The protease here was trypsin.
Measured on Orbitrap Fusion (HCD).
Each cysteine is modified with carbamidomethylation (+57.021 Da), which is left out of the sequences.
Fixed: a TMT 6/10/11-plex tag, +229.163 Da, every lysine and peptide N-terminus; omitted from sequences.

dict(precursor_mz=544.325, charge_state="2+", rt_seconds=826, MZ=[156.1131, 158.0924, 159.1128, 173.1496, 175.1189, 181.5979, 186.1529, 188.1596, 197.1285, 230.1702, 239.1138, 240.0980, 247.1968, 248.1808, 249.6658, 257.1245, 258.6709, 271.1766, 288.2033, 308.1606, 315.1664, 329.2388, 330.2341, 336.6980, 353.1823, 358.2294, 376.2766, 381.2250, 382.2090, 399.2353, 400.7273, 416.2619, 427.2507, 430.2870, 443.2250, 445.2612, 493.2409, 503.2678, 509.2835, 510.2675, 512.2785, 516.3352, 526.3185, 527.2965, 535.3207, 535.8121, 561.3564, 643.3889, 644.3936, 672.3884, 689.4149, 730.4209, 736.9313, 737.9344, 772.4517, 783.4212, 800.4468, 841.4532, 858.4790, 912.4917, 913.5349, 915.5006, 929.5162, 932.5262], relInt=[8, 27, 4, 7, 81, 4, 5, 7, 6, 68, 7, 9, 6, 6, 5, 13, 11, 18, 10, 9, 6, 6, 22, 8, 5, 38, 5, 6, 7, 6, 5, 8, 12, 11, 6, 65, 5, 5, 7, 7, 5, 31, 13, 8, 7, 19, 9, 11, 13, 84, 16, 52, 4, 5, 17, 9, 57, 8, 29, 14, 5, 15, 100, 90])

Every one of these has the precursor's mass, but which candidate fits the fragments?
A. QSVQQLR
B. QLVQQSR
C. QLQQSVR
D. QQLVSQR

A; QSVQQLR.

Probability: 95%
Fragment ions:
mz,ion
158.0924,y1-NH3
175.1189,y1
230.1702,intact tag
257.1245,int. QQ
271.1766,y2-NH3
288.2033,y2
315.1664,int. SVQ
330.2341,a1
358.2294,b1
399.2353,y3-NH3
416.2619,y3
427.2507,b2-H2O
443.2250,int. SVQQ
445.2612,b2
516.3352,a3
526.3185,b3-H2O
535.3207,precursor-H2O²⁺
535.8121,precursor-NH3²⁺
643.3889,y5
644.3936,a4
672.3884,b4
730.4209,y6
772.4517,a5
783.4212,b5-NH3
800.4468,b5
913.5349,b6